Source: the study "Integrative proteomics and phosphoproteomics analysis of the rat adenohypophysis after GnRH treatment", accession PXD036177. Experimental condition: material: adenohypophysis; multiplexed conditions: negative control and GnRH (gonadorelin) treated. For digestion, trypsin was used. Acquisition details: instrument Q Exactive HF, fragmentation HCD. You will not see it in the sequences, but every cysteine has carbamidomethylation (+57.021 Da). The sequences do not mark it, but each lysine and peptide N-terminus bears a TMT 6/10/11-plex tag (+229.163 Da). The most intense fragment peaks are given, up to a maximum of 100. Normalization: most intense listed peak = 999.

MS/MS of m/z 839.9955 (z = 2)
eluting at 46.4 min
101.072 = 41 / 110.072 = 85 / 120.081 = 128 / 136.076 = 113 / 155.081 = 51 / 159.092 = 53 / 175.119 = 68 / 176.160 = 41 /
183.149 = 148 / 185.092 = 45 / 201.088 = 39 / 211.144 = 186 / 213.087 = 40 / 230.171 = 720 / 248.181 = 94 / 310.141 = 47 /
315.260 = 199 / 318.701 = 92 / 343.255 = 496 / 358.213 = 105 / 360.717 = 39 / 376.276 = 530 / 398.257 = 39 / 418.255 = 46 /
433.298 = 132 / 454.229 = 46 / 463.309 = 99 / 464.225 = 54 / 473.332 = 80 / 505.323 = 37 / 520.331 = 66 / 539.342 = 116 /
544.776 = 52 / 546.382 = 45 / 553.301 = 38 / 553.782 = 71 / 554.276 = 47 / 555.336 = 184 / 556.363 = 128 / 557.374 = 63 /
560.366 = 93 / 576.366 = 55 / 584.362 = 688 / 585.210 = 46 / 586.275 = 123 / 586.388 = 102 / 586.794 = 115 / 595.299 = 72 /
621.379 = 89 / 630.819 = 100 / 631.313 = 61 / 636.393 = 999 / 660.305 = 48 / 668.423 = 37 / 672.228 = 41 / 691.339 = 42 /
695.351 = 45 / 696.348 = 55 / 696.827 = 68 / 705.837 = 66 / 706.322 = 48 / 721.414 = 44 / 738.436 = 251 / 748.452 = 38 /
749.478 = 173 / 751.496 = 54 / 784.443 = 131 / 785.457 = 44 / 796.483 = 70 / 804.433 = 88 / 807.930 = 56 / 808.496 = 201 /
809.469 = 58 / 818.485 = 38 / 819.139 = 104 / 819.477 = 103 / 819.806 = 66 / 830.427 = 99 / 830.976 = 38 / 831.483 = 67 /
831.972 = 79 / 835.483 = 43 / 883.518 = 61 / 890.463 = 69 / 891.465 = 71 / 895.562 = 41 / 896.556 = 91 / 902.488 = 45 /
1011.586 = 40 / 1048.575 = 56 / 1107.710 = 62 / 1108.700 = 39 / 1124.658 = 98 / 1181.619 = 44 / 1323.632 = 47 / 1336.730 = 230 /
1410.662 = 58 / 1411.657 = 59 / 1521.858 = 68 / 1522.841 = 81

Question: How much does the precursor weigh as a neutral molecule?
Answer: Neutral mass = 2 × (m/z − 1.00728) = 1677.976 Da.

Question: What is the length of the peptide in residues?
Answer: 11 residues in total.

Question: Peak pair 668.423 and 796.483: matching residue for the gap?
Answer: The two peaks differ by 128.060; this matches glutamine (Q), residue mass 128.059.

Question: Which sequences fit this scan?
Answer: LPDLQVYTSGK - very high

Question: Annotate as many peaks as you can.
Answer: 101.072 [imm(Q)]; 136.076 [imm(Y)]; 230.171 [cleaved tag]; 315.260 [a1]; 343.255 [b1]; 376.276 [y1]; 433.298 [y2]; 454.229 [internal PDLQ]; 520.331 [y3]; 553.301 [internal PDLQV]; 555.336 [b3]; 621.379 [y4]; 668.423 [b4]; 784.443 [y5]; 796.483 [b5]; 830.976 [precursor-H2O++]; 831.483 [precursor-NH3++]; 883.518 [y6]; 895.562 [b6]; 1011.586 [y7]; 1124.658 [y8]; 1336.730 [y10]

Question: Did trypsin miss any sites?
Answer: The peptide contains none.

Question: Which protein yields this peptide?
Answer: Surfeit 2 (Surf2, A6JTJ3), residues 45 to 55.